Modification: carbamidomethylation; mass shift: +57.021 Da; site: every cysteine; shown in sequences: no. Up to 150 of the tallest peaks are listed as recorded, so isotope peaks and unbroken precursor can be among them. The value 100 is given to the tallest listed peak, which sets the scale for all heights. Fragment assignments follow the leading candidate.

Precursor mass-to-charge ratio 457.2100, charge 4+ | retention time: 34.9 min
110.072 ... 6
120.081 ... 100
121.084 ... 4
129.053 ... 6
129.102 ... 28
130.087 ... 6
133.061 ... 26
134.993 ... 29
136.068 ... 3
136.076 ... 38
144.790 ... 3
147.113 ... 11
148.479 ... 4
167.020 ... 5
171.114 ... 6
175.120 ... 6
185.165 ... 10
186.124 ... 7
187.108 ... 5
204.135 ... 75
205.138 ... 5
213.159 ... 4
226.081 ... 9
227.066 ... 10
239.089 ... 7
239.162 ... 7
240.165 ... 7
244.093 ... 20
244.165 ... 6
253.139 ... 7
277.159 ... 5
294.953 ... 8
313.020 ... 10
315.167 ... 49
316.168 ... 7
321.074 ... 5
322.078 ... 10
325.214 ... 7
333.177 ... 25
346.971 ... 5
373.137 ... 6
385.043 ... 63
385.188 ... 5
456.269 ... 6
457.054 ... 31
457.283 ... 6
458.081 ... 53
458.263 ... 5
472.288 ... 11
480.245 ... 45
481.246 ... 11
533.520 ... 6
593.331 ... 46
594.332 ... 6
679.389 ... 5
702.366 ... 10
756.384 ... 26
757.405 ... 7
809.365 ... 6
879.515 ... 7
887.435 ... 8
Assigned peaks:
m/z 110.072: imm H
m/z 120.081: imm F
m/z 121.084: imm F iso1
m/z 129.102: y1-H2O
m/z 130.087: y1-NH3
m/z 136.076: imm Y
m/z 147.113: y1
m/z 186.124: y2-H2O
m/z 187.108: y2-NH3
m/z 204.135: y2
m/z 205.138: y2 iso1
m/z 226.081: b2-H2O
m/z 227.066: b2-NH3
m/z 244.093: b2
m/z 315.167: y3-H2O
m/z 316.168: y3-H2O iso1
m/z 333.177: y3
m/z 373.137: b3
m/z 480.245: y4
m/z 481.246: y4 iso1
m/z 593.331: y5
m/z 594.332: y5 iso1
m/z 887.435: y7
Interpretation: DQEEGKNHMYLFEGK isolated at M+1 [fair] / DQEEGKN(deam)HMYLFEGK [speculative]
A deamidated peptide is hard to tell from a heavier isotope of the unmodified one.
Protein match: Chromodomain-helicase-DNA-binding protein 1-like (CHD1L, Q86WJ1) | Species: Homo sapiens

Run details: Sample from Homo sapiens. The proteins were cleaved with trypsin. Fragmentation = HCD.